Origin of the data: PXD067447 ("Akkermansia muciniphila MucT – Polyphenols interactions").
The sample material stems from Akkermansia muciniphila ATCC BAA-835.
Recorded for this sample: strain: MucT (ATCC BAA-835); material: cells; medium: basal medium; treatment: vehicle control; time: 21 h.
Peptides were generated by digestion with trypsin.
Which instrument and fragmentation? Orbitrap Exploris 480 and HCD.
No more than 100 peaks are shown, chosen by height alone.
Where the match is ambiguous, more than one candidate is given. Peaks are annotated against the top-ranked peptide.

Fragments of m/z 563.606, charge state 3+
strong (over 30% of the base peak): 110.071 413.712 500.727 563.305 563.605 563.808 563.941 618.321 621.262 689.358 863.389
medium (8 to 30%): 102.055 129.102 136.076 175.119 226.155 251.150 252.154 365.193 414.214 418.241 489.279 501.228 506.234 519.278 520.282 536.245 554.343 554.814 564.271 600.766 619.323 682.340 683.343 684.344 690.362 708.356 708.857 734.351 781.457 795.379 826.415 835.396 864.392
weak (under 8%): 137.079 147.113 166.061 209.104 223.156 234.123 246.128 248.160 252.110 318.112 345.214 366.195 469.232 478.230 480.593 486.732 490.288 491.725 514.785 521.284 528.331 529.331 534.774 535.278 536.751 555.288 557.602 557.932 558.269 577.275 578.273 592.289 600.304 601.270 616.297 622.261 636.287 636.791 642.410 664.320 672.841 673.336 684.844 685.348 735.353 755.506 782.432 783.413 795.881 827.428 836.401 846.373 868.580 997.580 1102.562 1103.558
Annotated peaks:
- immonium E, 102.055
- immonium H, 110.071
- immonium Y, 136.076
- immonium Y isotope, 137.079
- y1, 175.119
- HA internal, 209.104
- y8++, 413.712
- y8++ isotope, 414.214
- y4, 418.241
- y9-H2O++, 469.232
- y9++, 478.230
- y5, 489.279
- b8-H2O++, 491.725
- b8++, 500.727
- b8++ isotope, 501.228
- b4, 506.234
- y10++, 534.774
- y10++ isotope, 535.278
- b9++, 536.245
- b9++ isotope, 536.751
- precursor-H2O+++, 557.602
- precursor-H2O+++ isotope, 557.932
- precursor-H2O+++ 2nd isotope, 558.269
- precursor+++, 563.605
- precursor+++ isotope, 563.941
- precursor+++ 2nd isotope, 564.271
- y11++, 592.289
- y6-H2O, 600.304
- b10++, 600.766
- b10++ isotope, 601.270
- y6, 618.321
- y6 isotope, 619.323
- b5, 621.262
- b5 isotope, 622.261
- b11++, 636.287
- b11++ isotope, 636.791
- y7, 689.358
- y7 isotope, 690.362
- b6, 734.351
- b6 isotope, 735.353
- y8, 826.415
- a7, 835.396
- a7 isotope, 836.401
- b7-NH3, 846.373
- b7, 863.389
- b7 isotope, 864.392
Possible peptides:
- RAYDDLEHAEAATAR	secure
Modifications: none; Elemental formula: C70H109N23O26; Calculated mass: 1687.7914 Da; Matched intensity: 61%; Organism: Akkermansia muciniphila; Precursor neutral mass: 1687.796 Da; Order not shown by the fragments: R1-D4, A12-A14
Probable co-eluting peptide: LHNPDYGKKPSEVVYGDVTK/4 at m/z 562.29, with y1 147.113, y2 248.160, b2 251.150, b3 365.193, y5 519.278, b5 577.275, y6 682.340